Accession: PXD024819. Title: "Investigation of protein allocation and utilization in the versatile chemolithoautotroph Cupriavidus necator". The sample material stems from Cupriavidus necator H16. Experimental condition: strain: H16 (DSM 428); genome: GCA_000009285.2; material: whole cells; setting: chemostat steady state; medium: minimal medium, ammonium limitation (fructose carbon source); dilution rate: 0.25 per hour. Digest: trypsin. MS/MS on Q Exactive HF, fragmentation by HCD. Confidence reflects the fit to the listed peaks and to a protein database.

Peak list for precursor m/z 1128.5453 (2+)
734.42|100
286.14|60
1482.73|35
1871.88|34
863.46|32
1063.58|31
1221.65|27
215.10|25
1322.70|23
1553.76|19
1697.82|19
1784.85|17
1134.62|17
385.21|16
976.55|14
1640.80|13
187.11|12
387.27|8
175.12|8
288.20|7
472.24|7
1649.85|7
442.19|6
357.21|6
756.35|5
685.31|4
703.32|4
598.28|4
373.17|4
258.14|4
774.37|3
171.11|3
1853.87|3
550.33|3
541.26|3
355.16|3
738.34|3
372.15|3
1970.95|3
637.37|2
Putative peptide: DVAVSSGSAC(+57.02)TSASLEPSYVLR, probability 99%
Elemental formula: C94H154N26O36S
Share of listed intensity explained: 96%
From protein: Cysteine desulfurase IscS (iscS, Q0KCH2)
Neutral mass: 2255.076 Da
Peak labels: y1 175.12; y2 288.20; y3 387.27; y4 550.33; y5 637.37; y6 734.42; y7 863.46; y8 976.55; y9 1063.58; y10 1134.62; y11 1221.65; y12 1322.70; y13 1482.73; y14 1553.76; y15 1640.80; y16 1697.82; y17 1784.85; y18 1871.88; y19 1970.95; b2 215.10; b3 286.14; b4 385.21; b5 472.24; b8 703.32; b9 774.37; y18-H2O 1853.87; b6-H2O 541.26; b7-H2O 598.28; b8-H2O 685.31; b9-H2O 756.35; a2 187.11; a3 258.14; a4 357.21; int. VA 171.11